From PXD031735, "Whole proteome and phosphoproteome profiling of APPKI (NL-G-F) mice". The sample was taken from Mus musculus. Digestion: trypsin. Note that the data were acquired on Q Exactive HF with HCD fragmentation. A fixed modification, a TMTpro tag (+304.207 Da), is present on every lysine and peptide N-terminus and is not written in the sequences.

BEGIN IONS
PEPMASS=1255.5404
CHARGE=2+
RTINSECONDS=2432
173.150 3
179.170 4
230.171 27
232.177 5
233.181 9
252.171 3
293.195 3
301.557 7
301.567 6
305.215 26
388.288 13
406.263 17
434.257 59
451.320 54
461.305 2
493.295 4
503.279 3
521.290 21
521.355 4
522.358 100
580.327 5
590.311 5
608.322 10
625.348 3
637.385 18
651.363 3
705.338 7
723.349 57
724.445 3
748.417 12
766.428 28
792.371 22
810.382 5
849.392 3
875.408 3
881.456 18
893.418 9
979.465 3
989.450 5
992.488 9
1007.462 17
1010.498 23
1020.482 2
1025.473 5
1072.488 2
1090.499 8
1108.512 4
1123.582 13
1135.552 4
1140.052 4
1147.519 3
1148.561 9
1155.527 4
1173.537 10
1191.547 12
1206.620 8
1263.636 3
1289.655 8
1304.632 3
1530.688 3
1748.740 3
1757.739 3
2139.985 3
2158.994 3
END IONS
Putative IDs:
1) ESSDSTNT(ph)T(ph)IEDEDAK - 90%
2) ESSDST(ph)NTT(ph)IEDEDAK - 5%
Modified residues: phosphorylation on T8 and phosphorylation on T9 | Elemental formula: C83[13C]14H160N20[15N]4O48P2 | Calculated mass: 2509.0643 Da | Matched intensity: 74% | Bond coverage: 13 of 15 | Neutral mass: 2509.066 Da | Order taken from the database: T6-N7
Labelled peaks (best match): 522.358 is y2, 434.257 is b1, 723.349 is b4, 451.320 is y1, 766.428 is y4, 305.215 is intact tag, 1010.498 is y6, 792.371 is b5-H2O, 521.290 is b2, 637.385 is y3, 881.456 is y5, 1007.462 is b7-H2O, 406.263 is a1, 1123.582 is y7, 748.417 is y4-H2O, 608.322 is b3, 893.418 is b6-H2O, 992.488 is y6-H2O, 1206.620 is y8-H3PO4, 705.338 is b4-H2O, 810.382 is b5, 580.327 is a3, 1025.473 is b7, 590.311 is b3-H2O, 493.295 is a2, 1108.512 is b8-H3PO4, 503.279 is b2-H2O